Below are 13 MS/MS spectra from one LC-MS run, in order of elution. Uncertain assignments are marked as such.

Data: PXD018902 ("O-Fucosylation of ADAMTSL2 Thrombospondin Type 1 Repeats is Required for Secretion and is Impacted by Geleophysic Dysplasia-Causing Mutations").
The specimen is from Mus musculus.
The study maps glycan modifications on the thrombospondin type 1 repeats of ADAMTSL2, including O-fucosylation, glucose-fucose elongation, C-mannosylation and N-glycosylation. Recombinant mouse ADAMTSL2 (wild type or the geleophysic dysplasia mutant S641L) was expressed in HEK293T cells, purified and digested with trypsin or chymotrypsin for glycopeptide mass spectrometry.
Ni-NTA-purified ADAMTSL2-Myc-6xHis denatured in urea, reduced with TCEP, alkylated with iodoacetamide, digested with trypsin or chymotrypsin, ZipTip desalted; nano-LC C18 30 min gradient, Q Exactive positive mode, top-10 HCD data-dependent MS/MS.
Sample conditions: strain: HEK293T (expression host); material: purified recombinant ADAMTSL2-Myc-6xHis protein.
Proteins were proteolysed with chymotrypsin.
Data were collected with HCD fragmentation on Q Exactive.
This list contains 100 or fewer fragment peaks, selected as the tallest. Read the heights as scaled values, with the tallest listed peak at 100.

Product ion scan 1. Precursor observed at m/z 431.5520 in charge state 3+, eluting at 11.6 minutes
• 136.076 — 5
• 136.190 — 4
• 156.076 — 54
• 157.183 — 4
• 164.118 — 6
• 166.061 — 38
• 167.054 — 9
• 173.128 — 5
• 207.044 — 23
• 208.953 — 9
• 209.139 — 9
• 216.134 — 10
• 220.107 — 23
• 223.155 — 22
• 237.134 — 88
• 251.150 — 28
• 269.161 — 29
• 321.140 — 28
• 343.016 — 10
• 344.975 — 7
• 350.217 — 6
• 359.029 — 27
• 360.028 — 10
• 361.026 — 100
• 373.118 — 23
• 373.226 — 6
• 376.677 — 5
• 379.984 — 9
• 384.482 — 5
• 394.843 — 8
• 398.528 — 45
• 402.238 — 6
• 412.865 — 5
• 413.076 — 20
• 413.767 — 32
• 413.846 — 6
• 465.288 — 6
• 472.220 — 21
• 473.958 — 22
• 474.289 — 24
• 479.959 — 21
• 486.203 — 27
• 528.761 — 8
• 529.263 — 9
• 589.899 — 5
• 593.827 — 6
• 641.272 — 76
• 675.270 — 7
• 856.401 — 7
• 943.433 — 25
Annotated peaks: 156.076 y1, 269.161 y2, 641.272 y5, 321.140 y5 2+, 856.401 y7, 943.433 y8, 472.220 y8 2+, 528.761 y9 2+, 398.528 y10 3+, 237.134 b2, 350.217 b3, 251.150 y2-H2O, 376.677 y6-NH3 2+, 209.139 a2, 373.118 int PC[+57.0215]D, 486.203 int PC[+57.0215]DL, 529.263 y9 2+ 13C
Call: VHISSKPC[+57.0215]DLH (confidence 99%)
Share of listed intensity explained: 49%
Observed mass: 1291.634 Da

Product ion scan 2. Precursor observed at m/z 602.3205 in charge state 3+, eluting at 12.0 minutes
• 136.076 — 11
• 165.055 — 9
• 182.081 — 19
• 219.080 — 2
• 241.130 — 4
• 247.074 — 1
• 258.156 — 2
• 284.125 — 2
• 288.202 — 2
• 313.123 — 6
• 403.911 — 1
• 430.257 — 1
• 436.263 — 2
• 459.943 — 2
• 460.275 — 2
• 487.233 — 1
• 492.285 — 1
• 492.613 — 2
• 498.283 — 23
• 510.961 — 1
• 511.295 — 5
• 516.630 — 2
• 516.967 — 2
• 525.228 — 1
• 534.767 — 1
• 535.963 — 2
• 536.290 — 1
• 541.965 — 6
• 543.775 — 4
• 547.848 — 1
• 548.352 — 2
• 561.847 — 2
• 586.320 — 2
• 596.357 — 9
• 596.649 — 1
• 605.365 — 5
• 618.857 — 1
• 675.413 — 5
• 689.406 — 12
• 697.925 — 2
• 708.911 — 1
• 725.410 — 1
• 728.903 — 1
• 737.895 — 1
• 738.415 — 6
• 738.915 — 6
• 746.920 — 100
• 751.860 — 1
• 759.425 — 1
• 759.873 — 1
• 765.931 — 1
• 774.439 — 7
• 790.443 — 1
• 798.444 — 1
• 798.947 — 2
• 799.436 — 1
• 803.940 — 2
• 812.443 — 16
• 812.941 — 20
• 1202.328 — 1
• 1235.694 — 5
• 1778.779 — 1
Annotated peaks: 182.081 y1, 313.123 y2, 258.156 b2, 561.847 b10 2+, 605.365 b11 2+, 689.406 b13 2+, 746.920 b14 2+, 812.443 b15 2+, 241.130 b2-NH3, 596.357 b11-H2O 2+, 738.415 b14-NH3 2+, 596.649 p-NH3 3+, 219.080 int DM-CO, 247.074 int DM, 284.125 int PAD, 136.076 imm. Y, 738.915 b14-NH3 2+ 13C, 812.941 b15 2+ 13C
Call: TRPKARKQGVSPADMY (confidence 90%)
Share of listed intensity explained: 66%
Observed mass: 1803.940 Da

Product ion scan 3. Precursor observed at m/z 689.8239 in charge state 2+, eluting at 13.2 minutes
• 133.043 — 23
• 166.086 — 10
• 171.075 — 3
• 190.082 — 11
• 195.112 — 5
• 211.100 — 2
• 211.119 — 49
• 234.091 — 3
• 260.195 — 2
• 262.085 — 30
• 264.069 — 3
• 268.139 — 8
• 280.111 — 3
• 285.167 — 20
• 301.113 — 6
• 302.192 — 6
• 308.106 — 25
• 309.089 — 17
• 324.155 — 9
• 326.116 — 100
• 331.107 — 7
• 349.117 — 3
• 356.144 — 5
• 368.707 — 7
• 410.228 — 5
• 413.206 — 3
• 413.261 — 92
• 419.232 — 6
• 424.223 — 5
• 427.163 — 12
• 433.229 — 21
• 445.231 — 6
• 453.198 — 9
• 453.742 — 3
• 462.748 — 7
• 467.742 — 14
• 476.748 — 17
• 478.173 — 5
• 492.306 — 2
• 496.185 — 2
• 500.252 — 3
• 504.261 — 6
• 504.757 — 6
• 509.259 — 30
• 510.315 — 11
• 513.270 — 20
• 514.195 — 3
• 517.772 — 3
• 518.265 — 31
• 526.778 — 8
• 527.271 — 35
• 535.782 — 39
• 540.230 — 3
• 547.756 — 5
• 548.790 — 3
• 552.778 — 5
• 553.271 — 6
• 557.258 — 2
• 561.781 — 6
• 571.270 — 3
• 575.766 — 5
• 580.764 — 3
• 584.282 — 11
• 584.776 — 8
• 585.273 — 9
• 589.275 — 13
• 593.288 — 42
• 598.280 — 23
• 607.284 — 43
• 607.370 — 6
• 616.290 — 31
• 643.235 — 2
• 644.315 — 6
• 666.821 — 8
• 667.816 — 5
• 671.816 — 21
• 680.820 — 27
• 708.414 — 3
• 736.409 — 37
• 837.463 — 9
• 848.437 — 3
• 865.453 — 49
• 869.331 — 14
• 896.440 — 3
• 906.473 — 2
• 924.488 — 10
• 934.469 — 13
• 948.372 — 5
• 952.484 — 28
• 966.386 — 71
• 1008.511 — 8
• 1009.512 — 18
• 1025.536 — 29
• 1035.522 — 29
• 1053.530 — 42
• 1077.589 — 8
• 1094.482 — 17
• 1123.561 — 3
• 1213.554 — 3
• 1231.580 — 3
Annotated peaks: 166.086 y1, 326.116 y2, 427.163 y3, 514.195 y4, 643.235 y5, 869.331 y7, 966.386 y8, 1094.482 y9, 285.167 b2, 413.261 b3, 510.315 b4, 607.370 b5, 736.409 b6, 368.707 b6 2+, 865.453 b7, 433.229 b7 2+, 952.484 b8, 476.748 b8 2+, 1053.530 b9, 527.271 b9 2+, 1213.554 b10, 607.284 b10 2+, 308.106 y2-H2O, 496.185 y4-H2O, 948.372 y8-H2O, 268.139 b2-NH3, 492.306 b4-H2O, 424.223 b7-H2O 2+, 934.469 b8-H2O, 467.742 b8-H2O 2+, 1035.522 b9-H2O, 518.265 b9-H2O 2+, 598.280 b10-H2O 2+, 708.414 a6, 924.488 a8, 1025.536 a9, 680.820 p-H2O 2+, 195.112 int PP, 234.091 int TC[+57.0215]-CO, 262.085 int TC[+57.0215], 324.155 int PPE, 331.107 int STC[+57.0215]-H2O, 349.117 int STC[+57.0215], 356.144 int PEE, 453.198 int PPEE, 540.230 int PPEES, 133.043 imm. C(cam)
Call: [+57.0215]-ARKPPEESTC[+57.0215]F (confidence 75%)
Observed mass: 1377.633 Da

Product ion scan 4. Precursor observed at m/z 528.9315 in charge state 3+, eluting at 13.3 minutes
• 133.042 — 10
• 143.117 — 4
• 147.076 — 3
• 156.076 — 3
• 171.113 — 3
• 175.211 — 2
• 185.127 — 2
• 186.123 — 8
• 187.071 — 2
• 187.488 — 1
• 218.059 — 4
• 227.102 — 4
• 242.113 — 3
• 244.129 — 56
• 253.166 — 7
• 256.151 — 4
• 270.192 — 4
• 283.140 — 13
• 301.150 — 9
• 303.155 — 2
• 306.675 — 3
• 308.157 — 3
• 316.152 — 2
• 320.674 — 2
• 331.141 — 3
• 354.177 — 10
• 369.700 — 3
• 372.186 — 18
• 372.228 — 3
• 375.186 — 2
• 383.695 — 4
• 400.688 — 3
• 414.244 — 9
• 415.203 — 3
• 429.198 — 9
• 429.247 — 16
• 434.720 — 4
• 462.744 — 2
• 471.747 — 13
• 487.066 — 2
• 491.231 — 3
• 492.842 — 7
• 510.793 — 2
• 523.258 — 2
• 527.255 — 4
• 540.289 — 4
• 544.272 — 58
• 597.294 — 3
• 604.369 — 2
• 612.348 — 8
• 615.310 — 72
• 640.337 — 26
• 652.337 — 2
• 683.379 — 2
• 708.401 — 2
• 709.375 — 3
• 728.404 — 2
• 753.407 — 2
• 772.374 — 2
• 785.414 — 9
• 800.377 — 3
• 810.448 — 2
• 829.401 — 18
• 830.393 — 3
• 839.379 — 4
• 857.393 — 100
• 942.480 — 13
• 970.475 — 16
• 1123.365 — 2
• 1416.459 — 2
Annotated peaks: 857.393 y7, 970.475 y8, 544.272 b6, 615.310 b7, 728.404 b8, 839.379 y7-H2O, 527.255 b6-NH3, 597.294 b7-H2O, 523.258 p-NH3 3+, 185.127 int AI, 283.140 int VSN-H2O, 301.150 int VSN, 133.042 imm. C(cam)
Call: VVSNSGAIC[+57.0215]MVSFTL (confidence 60%)
Observed mass: 1583.773 Da

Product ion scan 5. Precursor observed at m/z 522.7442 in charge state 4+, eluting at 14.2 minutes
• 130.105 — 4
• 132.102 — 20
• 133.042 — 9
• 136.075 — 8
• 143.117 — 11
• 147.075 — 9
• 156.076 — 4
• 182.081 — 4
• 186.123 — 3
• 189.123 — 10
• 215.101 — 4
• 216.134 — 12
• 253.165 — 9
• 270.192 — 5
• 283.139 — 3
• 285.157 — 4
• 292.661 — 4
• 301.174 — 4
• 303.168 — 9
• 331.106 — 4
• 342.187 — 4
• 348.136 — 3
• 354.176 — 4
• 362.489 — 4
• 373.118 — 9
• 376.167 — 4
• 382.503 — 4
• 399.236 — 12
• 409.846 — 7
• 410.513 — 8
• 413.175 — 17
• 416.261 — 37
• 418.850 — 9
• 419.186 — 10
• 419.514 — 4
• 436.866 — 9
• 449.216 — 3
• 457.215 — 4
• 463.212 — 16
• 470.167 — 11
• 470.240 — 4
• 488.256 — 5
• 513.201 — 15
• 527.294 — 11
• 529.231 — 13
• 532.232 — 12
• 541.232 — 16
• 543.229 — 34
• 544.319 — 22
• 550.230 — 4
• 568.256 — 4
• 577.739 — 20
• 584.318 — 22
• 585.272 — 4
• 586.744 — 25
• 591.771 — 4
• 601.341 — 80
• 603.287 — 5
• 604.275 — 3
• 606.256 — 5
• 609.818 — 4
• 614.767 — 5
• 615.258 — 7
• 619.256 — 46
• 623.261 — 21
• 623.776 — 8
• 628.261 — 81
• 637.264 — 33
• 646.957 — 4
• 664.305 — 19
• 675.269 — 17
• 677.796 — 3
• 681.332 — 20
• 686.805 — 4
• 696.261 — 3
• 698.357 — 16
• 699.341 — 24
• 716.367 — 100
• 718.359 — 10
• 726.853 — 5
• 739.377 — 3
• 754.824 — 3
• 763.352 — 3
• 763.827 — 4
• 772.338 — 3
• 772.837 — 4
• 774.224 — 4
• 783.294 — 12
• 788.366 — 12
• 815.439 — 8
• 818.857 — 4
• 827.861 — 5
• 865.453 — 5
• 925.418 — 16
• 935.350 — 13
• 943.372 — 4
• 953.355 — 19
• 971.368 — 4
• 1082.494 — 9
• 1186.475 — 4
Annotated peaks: 132.102 y1, 416.261 y3, 544.319 y4, 601.341 y5, 301.174 y5 2+, 716.367 y6, 815.439 y7, 303.168 b3, 675.269 b6, 788.366 b7, 925.418 b8, 463.212 b8 2+, 543.229 b9 2+, 362.489 b9 3+, 586.744 b10 2+, 637.264 b11 2+, 686.805 b12 2+, 399.236 y3-NH3, 527.294 y4-NH3, 584.318 y5-NH3, 292.661 y5-NH3 2+, 698.357 y6-H2O, 699.341 y6-NH3, 285.157 b3-H2O, 577.739 b10-H2O 2+, 628.261 b11-H2O 2+, 677.796 b12-H2O 2+, 763.827 b14-H2O 2+, 827.861 b15-H2O 2+, 147.075 a2, 215.101 int VD, 216.134 int SK, 342.187 int GQR, 373.118 int PC[+57.0215]D, 457.215 int DGQR, 623.261 int PC[+57.0215]DLH, 783.294 int PC[+57.0215]DLHC[+57.0215], 133.042 imm. C(cam)
Call: SSKPC[+57.0215]DLHC[+57.0215]STVDGQRQL (confidence 98%)
Share of listed intensity explained: 61%
Observed mass: 2086.948 Da

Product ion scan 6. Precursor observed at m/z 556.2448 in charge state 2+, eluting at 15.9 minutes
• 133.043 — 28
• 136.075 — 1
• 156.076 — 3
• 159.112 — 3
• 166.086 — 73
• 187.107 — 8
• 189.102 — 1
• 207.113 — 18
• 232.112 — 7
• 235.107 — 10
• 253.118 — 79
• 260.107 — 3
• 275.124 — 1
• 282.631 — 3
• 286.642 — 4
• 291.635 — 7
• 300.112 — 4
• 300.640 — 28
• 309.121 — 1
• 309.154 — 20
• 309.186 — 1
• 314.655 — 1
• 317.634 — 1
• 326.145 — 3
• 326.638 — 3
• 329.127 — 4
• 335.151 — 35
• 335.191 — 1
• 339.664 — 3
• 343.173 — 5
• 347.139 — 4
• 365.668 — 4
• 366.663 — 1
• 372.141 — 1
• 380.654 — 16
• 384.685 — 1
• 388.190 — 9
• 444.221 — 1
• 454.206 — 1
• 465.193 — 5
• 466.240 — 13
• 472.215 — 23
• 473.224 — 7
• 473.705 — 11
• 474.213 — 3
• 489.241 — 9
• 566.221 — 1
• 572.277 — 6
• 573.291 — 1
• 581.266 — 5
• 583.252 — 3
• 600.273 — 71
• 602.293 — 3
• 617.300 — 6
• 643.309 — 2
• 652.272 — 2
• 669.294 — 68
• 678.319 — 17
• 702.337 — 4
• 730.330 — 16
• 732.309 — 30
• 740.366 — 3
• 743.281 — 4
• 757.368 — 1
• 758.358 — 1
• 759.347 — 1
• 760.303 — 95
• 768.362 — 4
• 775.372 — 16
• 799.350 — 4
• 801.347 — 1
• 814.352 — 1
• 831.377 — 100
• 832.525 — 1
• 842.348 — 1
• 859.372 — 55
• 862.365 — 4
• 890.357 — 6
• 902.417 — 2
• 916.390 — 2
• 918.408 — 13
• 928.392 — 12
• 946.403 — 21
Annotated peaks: 166.086 y1, 253.118 y2, 343.173 b2, 472.215 b3, 600.273 b4, 300.640 b4 2+, 760.303 b5, 380.654 b5 2+, 859.372 b6, 946.403 b7, 473.705 b7 2+, 235.107 y2-H2O, 326.145 b2-NH3, 454.206 b3-H2O, 583.252 b4-NH3, 291.635 b4-H2O 2+, 743.281 b5-NH3, 372.141 b5-NH3 2+, 842.348 b6-NH3, 928.392 b7-H2O, 465.193 b7-NH3 2+, 444.221 a3, 572.277 a4, 732.309 a5, 831.377 a6, 918.408 a7, 159.112 int VS-CO, 187.107 int VS, 232.112 int C[+57.0215]V-CO, 260.107 int C[+57.0215]V, 329.127 int C[+57.0215]VS-H2O, 347.139 int C[+57.0215]VS, 133.043 imm. C(cam)
Call: [+57.0215]-REEQC[+57.0215]VSF (confidence 65%) / RE[+57.0215]EQC[+57.0215]VSF (confidence 5%)
Observed mass: 1110.475 Da

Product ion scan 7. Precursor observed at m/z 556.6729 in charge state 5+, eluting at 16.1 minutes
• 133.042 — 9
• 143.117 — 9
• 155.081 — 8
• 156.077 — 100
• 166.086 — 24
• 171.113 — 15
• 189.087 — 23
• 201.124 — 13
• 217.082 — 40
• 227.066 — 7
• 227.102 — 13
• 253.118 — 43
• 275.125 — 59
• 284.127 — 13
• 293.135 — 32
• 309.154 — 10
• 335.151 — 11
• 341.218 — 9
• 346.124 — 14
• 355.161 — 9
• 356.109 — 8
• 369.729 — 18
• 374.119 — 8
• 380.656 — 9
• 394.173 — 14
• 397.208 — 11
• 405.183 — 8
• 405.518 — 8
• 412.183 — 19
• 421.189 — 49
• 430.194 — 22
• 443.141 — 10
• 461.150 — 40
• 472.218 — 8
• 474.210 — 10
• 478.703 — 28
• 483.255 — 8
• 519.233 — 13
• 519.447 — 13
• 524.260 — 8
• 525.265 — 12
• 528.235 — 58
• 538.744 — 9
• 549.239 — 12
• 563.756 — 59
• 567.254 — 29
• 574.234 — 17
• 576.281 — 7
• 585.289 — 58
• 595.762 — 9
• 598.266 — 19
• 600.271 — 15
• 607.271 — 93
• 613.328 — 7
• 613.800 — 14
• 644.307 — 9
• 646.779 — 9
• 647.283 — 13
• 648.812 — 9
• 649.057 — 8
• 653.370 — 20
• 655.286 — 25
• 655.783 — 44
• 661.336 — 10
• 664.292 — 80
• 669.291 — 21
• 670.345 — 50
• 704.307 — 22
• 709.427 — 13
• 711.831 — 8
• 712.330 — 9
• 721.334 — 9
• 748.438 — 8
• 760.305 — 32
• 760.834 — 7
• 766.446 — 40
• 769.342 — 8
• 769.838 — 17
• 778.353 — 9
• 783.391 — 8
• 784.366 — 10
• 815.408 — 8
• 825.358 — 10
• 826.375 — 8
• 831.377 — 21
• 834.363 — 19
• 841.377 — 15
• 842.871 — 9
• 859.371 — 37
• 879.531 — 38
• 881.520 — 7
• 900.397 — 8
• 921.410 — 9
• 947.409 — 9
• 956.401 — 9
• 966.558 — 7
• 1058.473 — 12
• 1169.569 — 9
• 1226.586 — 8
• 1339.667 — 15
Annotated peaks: none made
Call: no reliable match
Observed mass: 2778.328 Da

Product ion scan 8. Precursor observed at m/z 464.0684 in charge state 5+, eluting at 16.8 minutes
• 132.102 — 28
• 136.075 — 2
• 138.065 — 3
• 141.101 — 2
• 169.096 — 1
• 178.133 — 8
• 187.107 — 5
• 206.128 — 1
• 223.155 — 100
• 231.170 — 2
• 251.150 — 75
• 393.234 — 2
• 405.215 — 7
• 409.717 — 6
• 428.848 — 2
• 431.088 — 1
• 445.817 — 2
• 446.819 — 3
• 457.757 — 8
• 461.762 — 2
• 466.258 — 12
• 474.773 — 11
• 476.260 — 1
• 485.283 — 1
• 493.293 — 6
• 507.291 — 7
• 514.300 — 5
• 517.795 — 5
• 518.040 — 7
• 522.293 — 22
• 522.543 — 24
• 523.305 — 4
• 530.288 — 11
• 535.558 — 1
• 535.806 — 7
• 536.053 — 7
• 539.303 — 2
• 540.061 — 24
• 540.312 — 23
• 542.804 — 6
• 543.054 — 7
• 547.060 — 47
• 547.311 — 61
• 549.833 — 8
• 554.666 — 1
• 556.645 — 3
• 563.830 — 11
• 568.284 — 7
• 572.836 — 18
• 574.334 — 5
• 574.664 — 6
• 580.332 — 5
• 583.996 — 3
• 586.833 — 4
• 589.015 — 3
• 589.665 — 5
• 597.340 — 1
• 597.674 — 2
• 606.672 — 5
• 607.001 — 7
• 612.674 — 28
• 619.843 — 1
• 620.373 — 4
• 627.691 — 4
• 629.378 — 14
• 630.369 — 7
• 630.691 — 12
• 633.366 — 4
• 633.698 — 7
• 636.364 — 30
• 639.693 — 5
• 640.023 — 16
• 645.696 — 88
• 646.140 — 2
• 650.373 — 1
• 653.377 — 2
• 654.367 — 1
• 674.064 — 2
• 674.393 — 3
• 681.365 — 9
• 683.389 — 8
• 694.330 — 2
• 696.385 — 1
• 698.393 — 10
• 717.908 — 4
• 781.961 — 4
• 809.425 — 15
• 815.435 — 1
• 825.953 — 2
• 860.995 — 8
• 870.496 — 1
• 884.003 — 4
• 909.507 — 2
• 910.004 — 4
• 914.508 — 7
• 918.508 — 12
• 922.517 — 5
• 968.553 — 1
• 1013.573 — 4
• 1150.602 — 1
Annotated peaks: 132.102 y1, 231.170 y2, 523.305 y9 2+, 572.836 y10 2+, 629.378 y11 2+, 633.366 y17 3+, 251.150 b2, 476.260 b5, 409.717 b8 2+, 466.258 b9 2+, 530.288 b10 2+, 586.833 b11 2+, 636.364 b12 2+, 514.300 y9-H2O 2+, 563.830 y10-H2O 2+, 620.373 y11-H2O 2+, 223.155 a2, 568.284 int PAGARD, 633.698 y17 3+ 13C
Call: HIPAGARDIQIVERKKSADVL (confidence 99%)
Share of listed intensity explained: 35%
Observed mass: 2315.306 Da

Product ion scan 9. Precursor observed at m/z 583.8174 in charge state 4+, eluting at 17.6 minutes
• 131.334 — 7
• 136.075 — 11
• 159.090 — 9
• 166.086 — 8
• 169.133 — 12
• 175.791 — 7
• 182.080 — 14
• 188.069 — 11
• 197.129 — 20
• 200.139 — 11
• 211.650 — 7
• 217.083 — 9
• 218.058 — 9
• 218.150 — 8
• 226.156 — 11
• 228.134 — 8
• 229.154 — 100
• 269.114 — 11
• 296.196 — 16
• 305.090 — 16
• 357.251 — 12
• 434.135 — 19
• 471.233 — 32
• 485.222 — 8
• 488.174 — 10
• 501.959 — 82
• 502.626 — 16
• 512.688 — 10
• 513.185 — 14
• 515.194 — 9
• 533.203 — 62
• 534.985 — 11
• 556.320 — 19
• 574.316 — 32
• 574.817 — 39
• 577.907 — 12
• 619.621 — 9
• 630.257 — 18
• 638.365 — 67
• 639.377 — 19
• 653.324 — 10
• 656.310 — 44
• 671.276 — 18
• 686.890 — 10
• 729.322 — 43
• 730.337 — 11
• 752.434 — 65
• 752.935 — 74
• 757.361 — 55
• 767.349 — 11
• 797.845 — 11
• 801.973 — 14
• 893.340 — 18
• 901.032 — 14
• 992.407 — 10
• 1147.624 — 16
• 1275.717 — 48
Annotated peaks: 229.154 y2, 357.251 y3, 639.377 y11 2+, 752.434 y13 2+, 501.959 y13 3+, 801.973 y14 2+, 534.985 y14 3+, 218.058 b2, 305.090 b3, 434.135 b4, 533.203 b5, 630.257 b6, 729.322 b7, 515.194 b5-H2O, 296.196 int VPV, 752.935 y13 2+ 13C
Call: C[+57.0215]GSEVPVVPEHGRKDTIIKPL isolated at M+1 (confidence 99%)
Share of listed intensity explained: 45%
Observed mass: 2331.240 Da (M+1 peak)

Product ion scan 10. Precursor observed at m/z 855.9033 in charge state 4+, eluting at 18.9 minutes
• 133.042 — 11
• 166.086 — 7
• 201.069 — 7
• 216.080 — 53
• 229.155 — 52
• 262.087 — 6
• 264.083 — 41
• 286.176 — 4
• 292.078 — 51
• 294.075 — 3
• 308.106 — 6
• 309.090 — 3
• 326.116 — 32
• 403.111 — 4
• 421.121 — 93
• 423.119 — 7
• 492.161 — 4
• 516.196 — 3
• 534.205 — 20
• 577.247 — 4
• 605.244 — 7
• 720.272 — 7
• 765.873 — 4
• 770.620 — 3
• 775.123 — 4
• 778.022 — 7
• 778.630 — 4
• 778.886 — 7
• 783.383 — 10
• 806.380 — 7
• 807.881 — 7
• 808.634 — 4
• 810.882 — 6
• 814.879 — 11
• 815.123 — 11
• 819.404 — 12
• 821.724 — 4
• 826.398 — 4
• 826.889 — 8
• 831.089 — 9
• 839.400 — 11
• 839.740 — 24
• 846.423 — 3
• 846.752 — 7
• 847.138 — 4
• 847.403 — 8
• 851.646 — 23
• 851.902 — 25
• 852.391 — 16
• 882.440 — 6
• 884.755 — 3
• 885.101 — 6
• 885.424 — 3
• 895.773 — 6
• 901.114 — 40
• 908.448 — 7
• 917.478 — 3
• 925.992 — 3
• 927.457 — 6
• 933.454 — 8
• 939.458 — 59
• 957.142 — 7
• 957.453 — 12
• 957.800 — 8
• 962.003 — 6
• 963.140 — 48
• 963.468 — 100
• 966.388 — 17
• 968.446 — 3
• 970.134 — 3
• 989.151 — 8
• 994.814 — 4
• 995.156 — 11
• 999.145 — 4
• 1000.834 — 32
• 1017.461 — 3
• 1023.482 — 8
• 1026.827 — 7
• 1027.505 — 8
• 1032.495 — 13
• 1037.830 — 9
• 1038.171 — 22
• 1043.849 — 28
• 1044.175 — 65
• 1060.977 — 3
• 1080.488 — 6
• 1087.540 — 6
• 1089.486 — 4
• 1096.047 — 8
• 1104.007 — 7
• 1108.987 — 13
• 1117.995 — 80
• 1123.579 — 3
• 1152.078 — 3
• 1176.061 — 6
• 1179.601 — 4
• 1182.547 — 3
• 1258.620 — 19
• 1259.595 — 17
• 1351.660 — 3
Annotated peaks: 166.086 y1, 326.116 y2, 966.388 y8, 826.398 y14 2+, 1089.486 y19 2+, 1258.620 y22 2+, 839.400 y22 3+, 901.114 y24 3+, 939.458 y25 3+, 963.140 y26 3+, 1000.834 y27 3+, 1043.849 y28 3+, 1087.540 y29 3+, 292.078 b2, 421.121 b3, 534.205 b4, 605.244 b5, 720.272 b6, 885.424 b16 2+, 1032.495 b28 3+, 308.106 y2-H2O, 1080.488 y19-H2O 2+, 403.111 b3-H2O, 516.196 b4-H2O, 133.042 a1, 264.083 a2, 577.247 a5, 851.646 p-NH3 4+, 262.087 int TC[+57.0215], 839.740 y22 3+ 13C, 851.902 p-NH3 4+ 13C, 963.468 y26 3+ 13C, 1044.175 y28 3+ 13C
Call: C[+57.0215]MELAN[+0.9840]GKPQIRSGPEC[+57.0215]GLARKPPEESTC[+57.0215]F (confidence 85%)
Share of listed intensity explained: 57%
Observed mass: 3419.584 Da

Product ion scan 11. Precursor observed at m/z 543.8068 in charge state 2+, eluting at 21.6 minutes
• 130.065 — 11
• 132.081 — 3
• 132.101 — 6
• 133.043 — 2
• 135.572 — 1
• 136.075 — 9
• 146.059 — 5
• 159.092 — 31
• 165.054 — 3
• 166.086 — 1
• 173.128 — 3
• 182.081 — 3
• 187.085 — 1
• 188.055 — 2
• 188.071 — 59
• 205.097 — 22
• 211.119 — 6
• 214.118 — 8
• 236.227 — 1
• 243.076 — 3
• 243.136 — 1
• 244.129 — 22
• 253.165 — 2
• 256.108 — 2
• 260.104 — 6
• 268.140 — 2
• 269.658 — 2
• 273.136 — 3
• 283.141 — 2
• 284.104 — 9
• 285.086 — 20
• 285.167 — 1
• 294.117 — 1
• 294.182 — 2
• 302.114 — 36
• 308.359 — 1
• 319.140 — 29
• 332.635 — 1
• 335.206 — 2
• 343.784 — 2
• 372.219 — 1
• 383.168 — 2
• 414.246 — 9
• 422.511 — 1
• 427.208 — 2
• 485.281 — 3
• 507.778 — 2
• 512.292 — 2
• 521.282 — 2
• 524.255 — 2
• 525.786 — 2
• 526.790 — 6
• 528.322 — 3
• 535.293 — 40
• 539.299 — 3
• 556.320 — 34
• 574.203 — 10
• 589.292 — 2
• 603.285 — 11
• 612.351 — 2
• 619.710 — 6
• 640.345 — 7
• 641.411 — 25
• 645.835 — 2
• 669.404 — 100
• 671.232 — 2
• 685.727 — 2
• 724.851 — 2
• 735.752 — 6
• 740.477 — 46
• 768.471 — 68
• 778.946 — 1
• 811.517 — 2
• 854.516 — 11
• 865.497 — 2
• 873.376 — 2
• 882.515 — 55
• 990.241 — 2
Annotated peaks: 205.097 y1, 319.140 y2, 285.167 b2, 485.281 b4, 556.320 b5, 669.404 b6, 335.206 b6 2+, 768.471 b7, 882.515 b8, 187.085 y1-H2O, 302.114 y2-NH3, 268.140 b2-NH3, 539.299 b5-NH3, 269.658 b5-H2O 2+, 865.497 b8-NH3, 528.322 a5, 641.411 a6, 740.477 a7, 854.516 a8, 535.293 p-NH3 2+, 214.118 int VN, 159.092 imm. W
Call: [+57.0215]-ARVTALVNW (confidence 60%)
Observed mass: 1085.599 Da

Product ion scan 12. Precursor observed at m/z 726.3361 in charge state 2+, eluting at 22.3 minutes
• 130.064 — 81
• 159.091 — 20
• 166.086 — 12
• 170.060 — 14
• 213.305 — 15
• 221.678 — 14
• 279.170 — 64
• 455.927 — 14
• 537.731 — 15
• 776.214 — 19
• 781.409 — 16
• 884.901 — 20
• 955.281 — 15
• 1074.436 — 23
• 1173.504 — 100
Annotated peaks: 166.086 y1, 279.170 y2, 1074.436 b10, 1173.504 b11
Call: GKC[+57.0215]EPIGC[+57.0215]DGVLF (confidence 90%)
Share of listed intensity explained: 45%
Observed mass: 1450.658 Da

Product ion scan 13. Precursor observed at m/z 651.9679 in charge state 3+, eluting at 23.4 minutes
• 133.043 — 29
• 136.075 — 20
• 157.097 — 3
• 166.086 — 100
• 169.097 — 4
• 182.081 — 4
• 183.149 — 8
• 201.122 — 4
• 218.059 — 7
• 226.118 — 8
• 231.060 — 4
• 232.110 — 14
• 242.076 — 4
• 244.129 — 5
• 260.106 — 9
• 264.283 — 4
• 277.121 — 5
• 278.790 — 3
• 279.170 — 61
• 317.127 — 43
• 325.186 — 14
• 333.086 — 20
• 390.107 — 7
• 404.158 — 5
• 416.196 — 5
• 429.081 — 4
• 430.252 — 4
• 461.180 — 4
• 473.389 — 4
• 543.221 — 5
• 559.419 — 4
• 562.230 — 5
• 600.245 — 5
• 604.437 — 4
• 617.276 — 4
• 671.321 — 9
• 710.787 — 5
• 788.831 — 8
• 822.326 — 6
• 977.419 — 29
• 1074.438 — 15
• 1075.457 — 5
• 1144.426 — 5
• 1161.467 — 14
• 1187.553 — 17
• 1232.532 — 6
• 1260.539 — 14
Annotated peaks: 166.086 y1, 279.170 y2, 157.097 b2, 317.127 b3, 416.196 b4, 977.419 b9, 1187.553 b11, 788.831 b15 2+, 671.321 b7-NH3, 218.059 int GC[+57.0215], 226.118 int VSG-H2O, 232.110 int VC[+57.0215]-CO, 244.129 int VSG, 260.106 int VC[+57.0215], 333.086 int GC[+57.0215]D, 390.107 int GC[+57.0215]DG, 404.158 int C[+57.0215]VSG, 543.221 int PIGC[+57.0215]D, 600.245 int PIGC[+57.0215]DG, 133.043 imm. C(cam)
Call: GVC[+57.0215]VSGKC[+57.0215]EPIGC[+57.0215]DGVLF (confidence 90%)
Share of listed intensity explained: 69%
Observed mass: 1952.882 Da